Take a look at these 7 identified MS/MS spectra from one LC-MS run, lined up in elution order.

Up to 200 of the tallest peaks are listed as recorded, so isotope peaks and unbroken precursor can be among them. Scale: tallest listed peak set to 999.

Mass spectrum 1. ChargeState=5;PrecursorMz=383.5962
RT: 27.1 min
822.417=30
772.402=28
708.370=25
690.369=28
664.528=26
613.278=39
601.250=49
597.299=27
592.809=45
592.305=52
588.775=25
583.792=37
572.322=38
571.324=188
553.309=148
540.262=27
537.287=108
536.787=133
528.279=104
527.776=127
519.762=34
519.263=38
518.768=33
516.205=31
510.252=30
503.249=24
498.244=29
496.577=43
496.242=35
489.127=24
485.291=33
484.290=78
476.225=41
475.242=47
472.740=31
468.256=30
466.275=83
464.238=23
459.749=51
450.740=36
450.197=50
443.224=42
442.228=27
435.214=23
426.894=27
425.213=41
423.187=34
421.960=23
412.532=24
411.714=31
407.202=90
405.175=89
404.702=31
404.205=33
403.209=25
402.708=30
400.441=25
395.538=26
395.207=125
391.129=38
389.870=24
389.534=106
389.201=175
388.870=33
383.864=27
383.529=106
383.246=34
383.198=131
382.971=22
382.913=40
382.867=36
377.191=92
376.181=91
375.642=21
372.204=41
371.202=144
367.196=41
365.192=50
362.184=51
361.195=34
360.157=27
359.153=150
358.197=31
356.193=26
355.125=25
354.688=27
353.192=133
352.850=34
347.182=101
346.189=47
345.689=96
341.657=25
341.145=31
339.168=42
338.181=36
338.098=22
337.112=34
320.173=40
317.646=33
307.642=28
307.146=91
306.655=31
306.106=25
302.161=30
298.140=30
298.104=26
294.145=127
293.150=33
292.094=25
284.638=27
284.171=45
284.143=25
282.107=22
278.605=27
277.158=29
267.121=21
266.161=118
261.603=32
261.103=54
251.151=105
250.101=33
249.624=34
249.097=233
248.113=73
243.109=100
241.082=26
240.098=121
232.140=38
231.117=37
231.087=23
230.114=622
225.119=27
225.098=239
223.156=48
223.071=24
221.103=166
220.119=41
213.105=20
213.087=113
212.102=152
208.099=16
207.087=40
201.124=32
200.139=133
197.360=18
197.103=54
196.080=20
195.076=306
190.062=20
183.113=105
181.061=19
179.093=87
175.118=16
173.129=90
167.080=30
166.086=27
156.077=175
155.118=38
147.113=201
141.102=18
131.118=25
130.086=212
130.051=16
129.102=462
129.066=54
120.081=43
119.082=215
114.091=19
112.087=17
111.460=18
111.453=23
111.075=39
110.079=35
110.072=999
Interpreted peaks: 147.113 [y1 +K], 284.171 [y2 +H], 371.202 [y3 +S], 484.290 [y4 +L], 571.324 [y5 +S], 708.370 [y6 +H], 354.688 [y6++], 822.417 [y7 +N], 411.714 [y7++], 468.256 [y8++ +L], 536.787 [y9++ +H], 358.197 [y9+++], 230.114 [b2 +TQ], 359.153 [b3 +E], 601.250 [b5 +QN], 129.102 [y1-H2O], 130.086 [y1-NH3], 266.161 [y2-H2O], 353.192 [y3-H2O], 466.275 [y4-H2O], 553.309 [y5-H2O], 277.158 [y5-H2O++], 690.369 [y6-H2O], 345.689 [y6-H2O++], 402.708 [y7-H2O++], 459.749 [y8-NH3++], 527.776 [y9-H2O++], 592.305 [y10-NH3++], 212.102 [b2-H2O], 213.087 [b2-NH3], 341.145 [b3-H2O], 173.129 [int(SL-CO)], 183.113 [int(SL-H2O)], 197.103 [int(HS-CO)], 201.124 [int(SL)], 207.087 [int(HS-H2O)], 223.156 [int(HL-CO)], 225.098 [int(HS)], 243.109 [int(QN)], 251.151 [int(HL)], 320.173 [int(HSL-H2O)], 338.181 [int(HSL)], 356.193 [int(QNI)], 365.192 [int(HLN)], 425.213 [int(HSLS)], 110.072 [Imm-H], 111.075 [Imm-H isotope], 213.105 [b2-H2O isotope], 231.117 [b2 isotope], 346.189 [y6-H2O++ isotope], 360.157 [b3 isotope], 372.204 [y3 isotope], 403.209 [y7-H2O++ isotope], 485.291 [y4 isotope], 528.279 [y9-H2O++ isotope], 537.287 [y9++ isotope], 572.322 [y5 isotope], 592.809 [y10-NH3++ isotope]
Candidates:
1. TQEQNIQHLNHSLSHK [0.99]
Precursor error: -3.0 ppm | Bonds covered: 12 of 15

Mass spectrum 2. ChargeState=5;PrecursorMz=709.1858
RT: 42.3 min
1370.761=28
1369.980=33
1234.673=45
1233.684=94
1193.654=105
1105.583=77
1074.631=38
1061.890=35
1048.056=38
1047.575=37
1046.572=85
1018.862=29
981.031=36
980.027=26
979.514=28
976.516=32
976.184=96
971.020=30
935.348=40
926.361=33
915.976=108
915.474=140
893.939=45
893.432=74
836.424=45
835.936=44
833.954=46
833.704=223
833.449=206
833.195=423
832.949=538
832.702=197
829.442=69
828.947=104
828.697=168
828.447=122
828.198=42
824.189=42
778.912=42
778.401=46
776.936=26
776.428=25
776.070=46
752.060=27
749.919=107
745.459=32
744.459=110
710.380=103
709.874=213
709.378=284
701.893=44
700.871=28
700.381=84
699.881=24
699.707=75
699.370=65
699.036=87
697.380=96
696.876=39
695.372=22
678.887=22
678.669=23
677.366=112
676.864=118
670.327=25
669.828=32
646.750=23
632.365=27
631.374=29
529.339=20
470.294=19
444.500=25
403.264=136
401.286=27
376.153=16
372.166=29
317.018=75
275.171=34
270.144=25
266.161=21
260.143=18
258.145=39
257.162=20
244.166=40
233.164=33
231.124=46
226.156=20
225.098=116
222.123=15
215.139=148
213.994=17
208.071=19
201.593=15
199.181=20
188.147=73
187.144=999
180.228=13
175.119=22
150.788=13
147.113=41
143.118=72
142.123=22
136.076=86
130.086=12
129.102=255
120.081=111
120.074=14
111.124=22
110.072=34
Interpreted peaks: 147.113 [y1 +K], 275.171 [y2 +Q], 403.264 [y3 +K], 631.374 [y5 +LD], 744.459 [y6 +I], 1074.631 [y9 +AMK], 915.474 [y15++], 979.514 [y16++ +K], 1048.056 [y17++ +H], 699.036 [y17+++], 215.139 [b2 +TL], 129.102 [y1-H2O], 130.086 [y1-NH3], 257.162 [y2-H2O], 258.145 [y2-NH3], 971.020 [y16-NH3++], 187.144 [a2], 244.166 [a3], 470.294 [int(KILD)], 110.072 [Imm-H], 120.081 [Imm-F], 136.076 [Imm-Y], 188.147 [a2 isotope], 699.370 [y17+++ isotope], 699.707 [y17+++ 2nd isotope], 745.459 [y6 isotope], 915.976 [y15++ isotope]
Candidates:
1. TLGTGSFGRVMLVKHKATEQYYAMKILDKQK [0.90]
Precursor error: -0.6 ppm | Bonds covered: 10 of 30

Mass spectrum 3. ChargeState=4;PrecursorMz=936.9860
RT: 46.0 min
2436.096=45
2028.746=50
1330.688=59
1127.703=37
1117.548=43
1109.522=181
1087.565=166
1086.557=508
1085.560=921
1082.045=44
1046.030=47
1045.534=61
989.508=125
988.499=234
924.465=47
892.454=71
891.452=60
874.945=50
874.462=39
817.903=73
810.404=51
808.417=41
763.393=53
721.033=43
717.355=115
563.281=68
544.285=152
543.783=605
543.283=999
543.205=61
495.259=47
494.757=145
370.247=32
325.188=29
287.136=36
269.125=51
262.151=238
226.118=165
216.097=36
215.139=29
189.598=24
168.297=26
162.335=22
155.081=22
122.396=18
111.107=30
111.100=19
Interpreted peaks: 262.151 [y2 +SR], 563.281 [y5 +ATE], 763.393 [y7 +SL], 891.452 [y9 +GA], 988.499 [y10 +P], 494.757 [y10++], 1085.560 [y11 +P], 543.283 [y11++], 1109.522 [b10], 717.355 [b13++ +PQV], 1045.534 [b20++], 721.033 [b21+++ +A], 155.081 [int(PG)], 215.139 [int(LT)], 216.097 [int(QS)], 226.118 [int(PQ)], 269.125 [int(TQG-H2O)], 287.136 [int(TQG)], 325.188 [int(PQV)], 495.259 [y10++ isotope], 543.783 [y11++ isotope], 544.285 [y11++ 2nd isotope], 892.454 [y9 isotope], 989.508 [y10 isotope], 1046.030 [b20++ isotope], 1086.557 [y11 isotope], 1087.565 [y11 2nd isotope]
Candidates:
1. AETEHNKEVAPQVSLLTQGGAAQSLVPPGASLATESR at M+1 [0.90]
Bonds covered: 10 of 36

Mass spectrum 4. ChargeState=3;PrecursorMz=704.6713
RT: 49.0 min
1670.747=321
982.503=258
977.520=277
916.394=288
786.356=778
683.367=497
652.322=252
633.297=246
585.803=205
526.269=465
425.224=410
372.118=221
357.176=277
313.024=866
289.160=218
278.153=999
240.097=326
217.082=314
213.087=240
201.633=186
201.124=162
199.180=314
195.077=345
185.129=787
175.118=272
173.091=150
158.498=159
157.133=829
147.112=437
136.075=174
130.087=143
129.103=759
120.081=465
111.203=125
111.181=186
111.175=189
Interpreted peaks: 147.112 [y1 +K], 278.153 [y2 +M], 425.224 [y3 +F], 526.269 [y4 +T], 786.356 [y6 +EM], 185.129 [b2 +LA], 683.367 [b6], 129.103 [y1-H2O], 130.087 [y1-NH3], 1670.747 [b15-NH3], 157.133 [a2], 173.091 [int(TA)], 357.176 [int(QVE)], 120.081 [Imm-F]
Candidates:
1. LALEQQVETANEEMTFMK [0.90]
Precursor error: +0.3 ppm | Bonds covered: 7 of 17

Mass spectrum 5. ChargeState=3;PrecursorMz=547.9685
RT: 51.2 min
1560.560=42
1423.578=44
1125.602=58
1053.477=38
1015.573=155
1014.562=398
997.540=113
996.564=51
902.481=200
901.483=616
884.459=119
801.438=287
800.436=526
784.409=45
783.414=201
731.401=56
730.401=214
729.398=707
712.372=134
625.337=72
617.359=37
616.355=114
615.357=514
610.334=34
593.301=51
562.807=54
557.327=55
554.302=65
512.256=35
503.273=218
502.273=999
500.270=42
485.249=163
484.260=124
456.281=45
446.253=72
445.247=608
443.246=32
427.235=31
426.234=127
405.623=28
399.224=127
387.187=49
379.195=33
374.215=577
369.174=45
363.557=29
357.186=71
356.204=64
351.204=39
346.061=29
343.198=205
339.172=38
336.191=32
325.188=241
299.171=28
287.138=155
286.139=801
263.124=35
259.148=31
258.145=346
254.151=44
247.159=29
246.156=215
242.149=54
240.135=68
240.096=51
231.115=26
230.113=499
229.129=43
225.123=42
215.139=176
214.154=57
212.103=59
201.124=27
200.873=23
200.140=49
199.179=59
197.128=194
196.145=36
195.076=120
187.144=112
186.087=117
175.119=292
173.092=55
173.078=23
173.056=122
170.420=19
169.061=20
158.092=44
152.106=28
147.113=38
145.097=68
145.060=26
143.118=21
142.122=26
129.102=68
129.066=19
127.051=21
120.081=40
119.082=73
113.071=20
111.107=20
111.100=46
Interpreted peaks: 175.119 [y1 +R], 246.156 [y2 +A], 374.215 [y3 +Q], 502.273 [y4 +Q], 615.357 [y5 +L], 729.398 [y6 +N], 800.436 [y7 +A], 901.483 [y8 +T], 1014.562 [y9 +L], 173.056 [b2 +DG], 286.139 [b3 +I], 399.224 [b4 +I], 500.270 [b5 +T], 158.092 [y1-NH3], 229.129 [y2-NH3], 356.204 [y3-H2O], 357.186 [y3-NH3], 484.260 [y4-H2O], 485.249 [y4-NH3], 712.372 [y6-NH3], 783.414 [y7-NH3], 884.459 [y8-NH3], 996.564 [y9-H2O], 997.540 [y9-NH3], 1125.602 [y10-NH3], 562.807 [y10-H2O++], 145.060 [a2], 258.145 [a3], 145.097 [int(TA-CO)], 173.092 [int(TA)], 186.087 [int(AN)], 187.144 [int(IT-CO)], 197.128 [int(IT-H2O)], 212.103 [int(TQ-H2O)], 214.154 [int(QL-CO)], 215.139 [int(IT)], 230.113 [int(TQ)], 242.149 [int(QL)], 299.171 [int(ANL)], 325.188 [int(ITQ-H2O)], 343.198 [int(ITQ)], 456.281 [int(IITQ)], 231.115 [int(TQ) isotope], 247.159 [y2 isotope], 259.148 [a3 isotope], 503.273 [y4 isotope], 616.355 [y5 isotope], 617.359 [y5 2nd isotope], 730.401 [y6 isotope], 731.401 [y6 2nd isotope], 801.438 [y7 isotope], 902.481 [y8 isotope], 1015.573 [y9 isotope]
Candidates:
1. DGIITQLTANLQQAR [0.99]
Precursor error: -0.6 ppm | Bonds covered: 13 of 14

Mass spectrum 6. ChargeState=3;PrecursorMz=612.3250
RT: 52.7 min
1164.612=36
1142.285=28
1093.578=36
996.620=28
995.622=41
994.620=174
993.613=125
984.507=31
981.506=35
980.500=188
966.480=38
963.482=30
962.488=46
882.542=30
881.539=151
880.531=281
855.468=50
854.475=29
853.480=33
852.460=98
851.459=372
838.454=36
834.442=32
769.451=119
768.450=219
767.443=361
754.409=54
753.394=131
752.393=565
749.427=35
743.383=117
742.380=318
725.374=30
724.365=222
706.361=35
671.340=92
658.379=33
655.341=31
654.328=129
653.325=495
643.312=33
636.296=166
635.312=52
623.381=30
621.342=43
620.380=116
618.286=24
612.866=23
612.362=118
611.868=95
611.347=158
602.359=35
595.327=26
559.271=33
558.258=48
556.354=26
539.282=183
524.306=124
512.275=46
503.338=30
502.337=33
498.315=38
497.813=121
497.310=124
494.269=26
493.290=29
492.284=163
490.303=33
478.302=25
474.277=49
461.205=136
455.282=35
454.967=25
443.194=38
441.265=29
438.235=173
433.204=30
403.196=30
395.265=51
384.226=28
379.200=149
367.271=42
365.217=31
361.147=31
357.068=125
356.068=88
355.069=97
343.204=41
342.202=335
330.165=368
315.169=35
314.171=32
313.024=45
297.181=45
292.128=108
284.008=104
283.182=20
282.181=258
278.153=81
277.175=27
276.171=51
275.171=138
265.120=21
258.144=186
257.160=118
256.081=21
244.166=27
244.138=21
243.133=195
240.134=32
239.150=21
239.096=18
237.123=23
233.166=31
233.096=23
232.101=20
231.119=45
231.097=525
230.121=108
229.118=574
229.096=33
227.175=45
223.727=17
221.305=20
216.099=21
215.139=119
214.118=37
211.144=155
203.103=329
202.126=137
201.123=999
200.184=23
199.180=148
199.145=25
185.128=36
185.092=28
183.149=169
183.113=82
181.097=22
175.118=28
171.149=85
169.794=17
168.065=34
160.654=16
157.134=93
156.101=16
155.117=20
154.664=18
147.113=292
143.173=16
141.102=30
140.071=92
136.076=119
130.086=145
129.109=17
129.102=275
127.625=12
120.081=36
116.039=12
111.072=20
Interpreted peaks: 147.113 [y1 +K], 275.171 [y2 +Q], 438.235 [y3 +Y], 539.282 [y4 +T], 653.325 [y5 +N], 752.393 [y6 +V], 851.459 [y7 +V], 980.500 [y8 +E], 1093.578 [y9 +L], 231.097 [b2 +TE], 330.165 [b3 +V], 461.205 [b4 +M], 558.258 [b5 +P], 671.340 [b6 +L], 742.380 [b7 +A], 855.468 [b8 +L], 984.507 [b9 +E], 129.102 [y1-H2O], 130.086 [y1-NH3], 257.160 [y2-H2O], 258.144 [y2-NH3], 635.312 [y5-H2O], 636.296 [y5-NH3], 834.442 [y7-NH3], 962.488 [y8-H2O], 443.194 [b4-H2O], 724.365 [b7-H2O], 203.103 [a2], 157.134 [int(LA-CO)], 171.149 [int(VV-CO)], 183.149 [int(PL-CO)], 185.128 [int(LA)], 199.145 [int(VV)], 201.123 [int(EV-CO)], 211.144 [int(PL)], 214.118 [int(VN)], 215.139 [int(LE-CO)], 216.099 [int(NT)], 229.118 [int(EV)], 237.123 [int(TY-CO)], 243.133 [int(LE)], 265.120 [int(TY)], 282.181 [int(PLA)], 292.128 [int(YQ)], 314.171 [int(ALE)], 342.202 [int(LEV)], 395.265 [int(PLAL)], 524.306 [int(PLALE)], 136.076 [Imm-Y], 202.126 [int(EV-CO) isotope], 230.121 [int(EV) isotope], 232.101 [b2 isotope], 244.138 [int(LE) isotope], 283.182 [int(PLA) isotope], 343.204 [int(LEV) isotope], 654.328 [y5 isotope], 725.374 [b7-H2O isotope], 743.383 [b7 isotope], 753.394 [y6 isotope], 852.460 [y7 isotope], 981.506 [y8 isotope]
Candidates:
1. TEVMPLALEVVNTYQK [0.99]
Precursor error: -0.8 ppm | Bonds covered: 14 of 15

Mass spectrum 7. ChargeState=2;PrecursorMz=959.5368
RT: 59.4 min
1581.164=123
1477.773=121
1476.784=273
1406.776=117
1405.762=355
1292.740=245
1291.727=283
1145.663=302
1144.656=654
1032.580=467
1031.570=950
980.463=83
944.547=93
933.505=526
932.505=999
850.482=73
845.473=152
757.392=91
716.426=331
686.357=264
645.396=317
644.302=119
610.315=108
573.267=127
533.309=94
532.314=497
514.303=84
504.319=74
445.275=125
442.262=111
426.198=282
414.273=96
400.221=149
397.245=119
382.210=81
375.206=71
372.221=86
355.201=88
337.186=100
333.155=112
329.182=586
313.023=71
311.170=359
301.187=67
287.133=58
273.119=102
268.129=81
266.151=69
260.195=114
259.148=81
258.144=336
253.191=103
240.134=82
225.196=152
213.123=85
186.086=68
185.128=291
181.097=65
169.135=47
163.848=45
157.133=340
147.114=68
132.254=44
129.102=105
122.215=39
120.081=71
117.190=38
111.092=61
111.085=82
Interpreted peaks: 147.114 [y1 +K], 260.195 [y2 +L], 445.275 [y4 +NA], 532.314 [y5 +S], 645.396 [y6 +L], 716.426 [y7 +A], 845.473 [y8 +E], 932.505 [y9 +S], 1031.570 [y10 +V], 1144.656 [y11 +L], 1291.727 [y12 +F], 1405.762 [y13 +N], 1476.784 [y14 +A], 185.128 [b2 +AI], 329.182 [b4 +SG], 442.262 [b5 +L], 129.102 [y1-H2O], 514.303 [y5-H2O], 311.170 [b4-H2O], 610.315 [b7-NH3], 757.392 [b8-NH3], 157.133 [a2], 301.187 [a4], 414.273 [a5], 186.086 [int(AN)], 240.134 [int(ISG-H2O)], 258.144 [int(ISG)], 273.119 [int(SNA)], 333.155 [int(ANF)], 120.081 [Imm-F], 259.148 [int(ISG) isotope], 933.505 [y9 isotope], 1032.580 [y10 isotope], 1145.663 [y11 isotope], 1292.740 [y12 isotope], 1406.776 [y13 isotope]
Candidates:
1. AISGLANFLVSEALSNALK [0.99]
Precursor error: +1.0 ppm | Bonds covered: 15 of 18

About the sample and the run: Taxonomy: Homo sapiens. Proteins were proteolysed with trypsin. Ions fragmented via HCD.